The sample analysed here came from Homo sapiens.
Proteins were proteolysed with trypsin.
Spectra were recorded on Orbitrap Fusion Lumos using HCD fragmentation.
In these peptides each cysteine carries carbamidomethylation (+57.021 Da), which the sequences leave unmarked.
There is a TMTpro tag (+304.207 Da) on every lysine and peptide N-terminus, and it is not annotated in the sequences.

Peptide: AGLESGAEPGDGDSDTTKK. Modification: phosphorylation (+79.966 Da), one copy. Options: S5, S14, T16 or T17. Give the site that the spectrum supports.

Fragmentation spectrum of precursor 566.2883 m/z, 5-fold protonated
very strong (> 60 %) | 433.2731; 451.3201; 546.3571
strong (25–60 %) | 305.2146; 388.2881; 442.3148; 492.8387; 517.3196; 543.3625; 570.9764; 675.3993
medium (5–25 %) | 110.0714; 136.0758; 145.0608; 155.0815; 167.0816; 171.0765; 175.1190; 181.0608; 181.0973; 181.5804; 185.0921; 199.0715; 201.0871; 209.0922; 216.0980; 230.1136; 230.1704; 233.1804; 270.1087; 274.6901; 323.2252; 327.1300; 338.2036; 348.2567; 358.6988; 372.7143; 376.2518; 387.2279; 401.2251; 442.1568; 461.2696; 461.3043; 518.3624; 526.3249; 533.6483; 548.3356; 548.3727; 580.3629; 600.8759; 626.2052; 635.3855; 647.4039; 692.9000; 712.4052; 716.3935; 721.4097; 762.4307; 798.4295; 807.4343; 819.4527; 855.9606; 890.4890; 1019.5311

y(4)(2+) at 543.3625 and y(5)(2+) at 600.8759 can be explained by S14 but not by T16. With the modification on S14 there is a fit to y(3)(2+) at 492.8387, y(4)(2+) at 543.3625 and y(5)(2+) at 600.8759; with it on T17 there is not. Localization to S14 is in line with b(6) at 819.4527, b(7) at 890.4890 and b(8) at 1019.5311; localization to S5 is not. The modified residue is S14: AGLESGAEPGDGDS[+79.9663]DTTKK.

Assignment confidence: 0.99
Ion assignments: 145.0608 is internal SG, 155.0815 is internal PG, 201.0871 is internal AE, 216.0980 is internal SGA, 270.1087 is internal PGD, 305.2146 is intact tag, 327.1300 is internal PGDG, 348.2567 is a(1), 376.2518 is b(1), 433.2731 is b(2), 442.1568 is internal PGDGD, 442.3148 is y(2)(2+), 451.3201 is y(1), 492.8387 is y(3)(2+), 518.3624 is a(3), 543.3625 is y(4)(2+), 546.3571 is b(3), 600.8759 is y(5)(2+), 635.3855 is y(6)-H3PO4(2+), 647.4039 is a(4), 675.3993 is b(4), 692.9000 is y(7)-H3PO4(2+), 721.4097 is y(8)-H3PO4(2+), 762.4307 is b(5), 807.4343 is y(10)-H3PO4(2+), 819.4527 is b(6), 855.9606 is y(11)-H3PO4(2+), 890.4890 is b(7), 1019.5311 is b(8)